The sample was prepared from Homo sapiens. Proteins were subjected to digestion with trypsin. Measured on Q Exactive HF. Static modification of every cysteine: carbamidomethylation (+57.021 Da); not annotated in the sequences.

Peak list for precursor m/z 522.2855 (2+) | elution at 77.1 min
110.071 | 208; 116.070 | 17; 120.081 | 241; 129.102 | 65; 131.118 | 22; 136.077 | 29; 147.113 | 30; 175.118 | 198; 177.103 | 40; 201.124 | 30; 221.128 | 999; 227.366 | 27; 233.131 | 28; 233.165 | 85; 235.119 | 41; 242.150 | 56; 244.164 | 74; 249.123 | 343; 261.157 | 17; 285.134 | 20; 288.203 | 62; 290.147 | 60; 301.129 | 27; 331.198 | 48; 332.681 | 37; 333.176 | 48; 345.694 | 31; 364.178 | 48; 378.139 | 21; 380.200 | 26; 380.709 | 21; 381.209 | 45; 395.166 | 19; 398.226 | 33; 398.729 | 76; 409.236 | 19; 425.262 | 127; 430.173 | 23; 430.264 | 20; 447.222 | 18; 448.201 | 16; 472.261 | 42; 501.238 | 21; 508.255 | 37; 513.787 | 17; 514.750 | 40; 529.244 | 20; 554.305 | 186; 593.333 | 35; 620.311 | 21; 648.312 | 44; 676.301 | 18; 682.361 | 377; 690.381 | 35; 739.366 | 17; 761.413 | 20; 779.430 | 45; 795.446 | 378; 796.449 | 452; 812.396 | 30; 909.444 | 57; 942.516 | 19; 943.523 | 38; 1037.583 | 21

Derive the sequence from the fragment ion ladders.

Neutral precursor mass: 1042.556 Da, from m/z 522.2855 at charge 2+.

Stepping through the y ions from the C-terminus, beginning from water plus a proton (19.018):
y1 175.118: +156.100 = R
y2 288.203: +113.085 = L/I
y3 425.262: +137.059 = H
y4 554.305: +129.043 = E
y5 682.361: +128.056 = Q
y6 795.446: +113.085 = L/I
y7 942.516: +147.070 = F
What is left from the last y ion to MH+: 101.05 = T

The matched peptide reads TFIQEHLR and has a calculated mass of 1042.556 Da. The mass differences alone cannot distinguish L from I.

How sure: 99%
Ions assigned:
175.118  y1
288.203  y2
425.262  y3
554.305  y4
682.361  y5
795.446  y6
398.226  y6²⁺
942.516  y7
249.123  b2
332.681  y5-H2O²⁺
333.176  y5-NH3²⁺
472.261  b4-H2O
221.128  a2
233.165  FI-CO internal
242.150  IQ internal
261.157  FI internal
395.166  QEH internal
508.255  IQEH internal
110.071  imm. H
120.081  imm. F